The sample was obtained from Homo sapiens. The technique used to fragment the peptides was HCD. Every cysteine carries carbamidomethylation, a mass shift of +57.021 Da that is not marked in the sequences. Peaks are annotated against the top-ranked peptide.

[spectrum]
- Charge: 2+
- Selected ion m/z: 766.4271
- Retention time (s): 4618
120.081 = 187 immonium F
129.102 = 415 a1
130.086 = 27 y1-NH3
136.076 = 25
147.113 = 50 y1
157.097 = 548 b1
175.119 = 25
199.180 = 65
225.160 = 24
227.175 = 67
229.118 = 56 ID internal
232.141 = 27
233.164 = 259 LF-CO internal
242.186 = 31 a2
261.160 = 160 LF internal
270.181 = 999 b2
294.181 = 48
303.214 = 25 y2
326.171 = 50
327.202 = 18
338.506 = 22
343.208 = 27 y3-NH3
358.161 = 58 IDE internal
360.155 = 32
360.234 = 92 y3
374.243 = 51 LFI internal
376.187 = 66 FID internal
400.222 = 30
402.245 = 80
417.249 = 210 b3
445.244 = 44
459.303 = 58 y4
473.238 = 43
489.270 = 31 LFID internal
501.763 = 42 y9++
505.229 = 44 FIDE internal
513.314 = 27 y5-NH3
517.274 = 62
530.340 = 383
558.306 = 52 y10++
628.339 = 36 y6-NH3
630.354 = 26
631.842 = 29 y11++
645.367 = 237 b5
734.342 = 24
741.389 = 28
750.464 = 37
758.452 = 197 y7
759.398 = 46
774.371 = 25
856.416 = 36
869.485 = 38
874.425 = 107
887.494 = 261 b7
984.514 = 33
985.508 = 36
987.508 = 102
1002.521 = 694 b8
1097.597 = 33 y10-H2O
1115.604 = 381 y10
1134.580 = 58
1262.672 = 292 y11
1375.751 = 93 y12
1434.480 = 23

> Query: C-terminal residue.
That is lysine (K).

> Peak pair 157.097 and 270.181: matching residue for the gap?
Observed 113.084, residue mass 113.084, matched to leucine or isoleucine (L/I).

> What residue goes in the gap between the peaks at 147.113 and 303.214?
The interval measures 156.101 and matches arginine (R), residue mass 156.101.

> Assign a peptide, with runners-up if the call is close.
(carb)-ILFIDEIDAVGRK (confident, 99%)

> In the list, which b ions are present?
b1, b2, b3, b5, b7 and b8.

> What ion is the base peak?
The peak at m/z 270.181 belongs to b2, i.e. the first 2 residues (IL), charge 1+.